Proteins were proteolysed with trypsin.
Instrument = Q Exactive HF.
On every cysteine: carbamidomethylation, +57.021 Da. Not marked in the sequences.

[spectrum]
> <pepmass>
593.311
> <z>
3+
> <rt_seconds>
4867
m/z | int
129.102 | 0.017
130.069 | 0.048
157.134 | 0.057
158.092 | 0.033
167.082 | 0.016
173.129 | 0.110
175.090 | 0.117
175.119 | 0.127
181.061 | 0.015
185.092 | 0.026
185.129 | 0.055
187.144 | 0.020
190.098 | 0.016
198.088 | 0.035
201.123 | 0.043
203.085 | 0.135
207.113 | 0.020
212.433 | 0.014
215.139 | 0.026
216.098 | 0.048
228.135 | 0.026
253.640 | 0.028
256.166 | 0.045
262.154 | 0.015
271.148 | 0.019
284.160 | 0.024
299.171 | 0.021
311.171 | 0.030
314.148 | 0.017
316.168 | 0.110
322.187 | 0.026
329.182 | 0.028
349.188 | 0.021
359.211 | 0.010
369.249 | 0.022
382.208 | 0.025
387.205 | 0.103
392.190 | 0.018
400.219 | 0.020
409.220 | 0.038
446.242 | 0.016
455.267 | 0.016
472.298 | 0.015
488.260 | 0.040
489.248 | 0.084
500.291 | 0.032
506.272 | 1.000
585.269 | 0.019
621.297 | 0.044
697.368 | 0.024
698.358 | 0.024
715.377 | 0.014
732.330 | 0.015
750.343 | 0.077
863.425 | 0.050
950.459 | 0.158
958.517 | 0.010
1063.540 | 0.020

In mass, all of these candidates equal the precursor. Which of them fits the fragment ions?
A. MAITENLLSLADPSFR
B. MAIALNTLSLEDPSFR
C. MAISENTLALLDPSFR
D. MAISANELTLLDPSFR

B
Matched ions (b and y): 8 for A, 15 for B, 8 for C and 8 for D.

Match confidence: 0.99
Fragment annotation:
506.272  y4
950.459  y8
203.085  b2
175.119  y1
175.090  a2
316.168  b3
173.129  internal LS-CO
387.205  b4
489.248  y4-NH3
750.343  y6
157.134  internal AI-CO
185.129  internal AI
863.425  y7
216.098  internal NT
256.166  internal AIA
621.297  y5
201.123  internal LS
488.260  y4-H2O
409.220  y3
198.088  internal NT-H2O
158.092  y1-NH3
500.291  b5
311.171  internal LNT-H2O
253.640  y4 2+
329.182  internal LNT
322.187  y2
215.139  internal TL
185.092  internal PS
228.135  internal LN
697.368  b7-H2O
698.358  b7-NH3
369.249  internal AIAL
299.171  internal ALN
400.219  internal ALNT
1063.540  y9
187.144  internal TL-CO
392.190  y3-NH3
167.082  internal PS-H2O
732.330  y6-H2O
472.298  a5
715.377  b7
359.211  a4